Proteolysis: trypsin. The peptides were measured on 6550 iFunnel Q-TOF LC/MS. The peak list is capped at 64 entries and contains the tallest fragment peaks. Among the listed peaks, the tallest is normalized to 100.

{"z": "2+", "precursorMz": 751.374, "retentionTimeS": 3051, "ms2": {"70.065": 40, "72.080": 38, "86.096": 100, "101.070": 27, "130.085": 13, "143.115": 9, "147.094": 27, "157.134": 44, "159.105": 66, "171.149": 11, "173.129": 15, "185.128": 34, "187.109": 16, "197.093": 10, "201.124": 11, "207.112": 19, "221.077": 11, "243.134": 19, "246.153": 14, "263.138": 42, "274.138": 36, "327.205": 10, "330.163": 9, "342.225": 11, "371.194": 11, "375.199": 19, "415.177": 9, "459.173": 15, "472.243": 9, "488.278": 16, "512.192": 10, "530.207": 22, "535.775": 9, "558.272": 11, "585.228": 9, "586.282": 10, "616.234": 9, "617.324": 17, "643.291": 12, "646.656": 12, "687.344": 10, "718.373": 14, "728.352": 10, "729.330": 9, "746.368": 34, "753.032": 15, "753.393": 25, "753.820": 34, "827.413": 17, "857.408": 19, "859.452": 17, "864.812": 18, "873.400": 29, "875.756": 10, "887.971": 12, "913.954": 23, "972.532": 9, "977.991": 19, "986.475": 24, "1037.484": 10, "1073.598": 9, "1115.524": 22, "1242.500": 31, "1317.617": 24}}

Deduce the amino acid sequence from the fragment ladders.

For precursor m/z 751.374 and charge 2+: neutral mass 1500.733 Da.

In the y series, reading runs from the C-terminus and begins at water plus a proton (19.018):
y2 246.153: +227.135 = possibly A + R, or L/I + N, or Q + V
y3 375.199: +129.046 = E
y4 488.278: +113.079 = L/I
y5 617.324: +129.046 = E
y6 746.368: +129.044 = E
y7 859.452: +113.084 = L/I
y8 972.532: +113.080 = L/I
y(n) 1317.617: +345.085 = an unread stretch
Final y -> MH+: 184.12 = possibly A + L/I

b ladder from the N-terminus, baseline proton = 1.007:
b2 185.128: +184.121 = possibly A + L/I
b4 415.177: +230.049 = possibly D + D
b5 530.207: +115.030 = D
b6 643.291: +113.084 = L/I

These singly charged ions give only part of the sequence: {184.121}{230.049}DLLEELE{227.135}. Any L could be I.

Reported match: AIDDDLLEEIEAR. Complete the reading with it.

184.121: AI, 184.121 by calculation
230.049: DD, 230.054 by calculation
227.135: AR, 227.138 by calculation
The peptide's calculated mass is 1500.731 Da.

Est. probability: 0.99
Ions assigned:
86.096 imm. L/I
157.134 a2
185.128 b2
246.153 y2
375.199 y3
415.177 b4
459.173 internal IDDD
488.278 y4
512.192 b5-H2O
530.207 b5
535.775 y9-NH3 2+
617.324 y5
643.291 b6
728.352 y6-H2O
729.330 y6-NH3
746.368 y6
859.452 y7
972.532 y8
1317.617 y11